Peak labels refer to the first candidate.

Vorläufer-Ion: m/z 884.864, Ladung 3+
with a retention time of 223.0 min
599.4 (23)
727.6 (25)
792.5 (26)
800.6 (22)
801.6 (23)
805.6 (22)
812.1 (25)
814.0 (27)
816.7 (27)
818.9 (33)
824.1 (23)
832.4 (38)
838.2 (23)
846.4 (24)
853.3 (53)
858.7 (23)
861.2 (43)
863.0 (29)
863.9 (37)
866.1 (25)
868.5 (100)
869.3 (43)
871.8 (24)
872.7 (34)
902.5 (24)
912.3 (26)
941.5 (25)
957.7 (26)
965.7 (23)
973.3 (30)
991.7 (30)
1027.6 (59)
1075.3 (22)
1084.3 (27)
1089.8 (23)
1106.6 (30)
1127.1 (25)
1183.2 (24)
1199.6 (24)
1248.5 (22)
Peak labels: 599.4 = y5, 727.6 = b10(2+), 818.9 = y15(2+), 941.5 = b14(2+), 1027.6 = b16(2+), 1075.3 = b17-H2O(2+), 1084.3 = b17(2+), 1089.8 = y18-H2O(2+), 1127.1 = y19(2+), 1183.2 = b19(2+), 1199.6 = y11
Shortlist:
#1 [TMT6plex]-VAGMAK[TMT6plex]PNLIISVEGDLVVIR, fairly high
Formula: C114[13C]8H212N28[15N]2O32S
Calculated monoisotopic mass: 2651.5814 Da
Intensity explained: 26%
Bond coverage: 7 of 20
Protein match: Fatty acid-binding protein, adipocyte (Fabp4, P70623)
Taxon: Rattus norvegicus
Neutral mass: 2651.570 Da
Order not shown by the fragments: V1-A2, G3-K6, P7-I10, I11-E14, G15-D16, I20-R21

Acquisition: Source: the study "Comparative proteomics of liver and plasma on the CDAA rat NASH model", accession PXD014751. Material from Rattus norvegicus was analysed. Proteolysis was carried out with trypsin. For these measurements the instrument was Orbitrap Fusion Lumos and fragmentation was done by CID. Fragment masses are of low resolution, good to about 0.5 m/z.